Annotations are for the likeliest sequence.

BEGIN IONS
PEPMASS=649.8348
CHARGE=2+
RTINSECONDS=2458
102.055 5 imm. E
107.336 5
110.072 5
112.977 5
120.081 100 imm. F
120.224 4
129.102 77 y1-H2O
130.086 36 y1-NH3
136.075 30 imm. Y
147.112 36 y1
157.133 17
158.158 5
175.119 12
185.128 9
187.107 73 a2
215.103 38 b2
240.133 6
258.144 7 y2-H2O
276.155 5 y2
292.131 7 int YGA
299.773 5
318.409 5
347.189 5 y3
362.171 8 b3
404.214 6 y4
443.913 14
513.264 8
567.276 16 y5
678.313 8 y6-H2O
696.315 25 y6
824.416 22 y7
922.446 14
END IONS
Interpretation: DVFLKEYGAEK [high, 99%]
Mass error: -0.3 ppm | Protein match: Pentapeptide repeat family protein (FUT82_07005, A0A0B7H1J5) | Observed mass: 1297.655 Da | Order not shown by the fragments: D1-V2

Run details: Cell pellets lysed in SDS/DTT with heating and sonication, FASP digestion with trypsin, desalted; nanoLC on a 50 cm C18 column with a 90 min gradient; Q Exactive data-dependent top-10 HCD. The sample: material: cell pellet. Proteolytic enzyme: trypsin. Instrument | Q Exactive.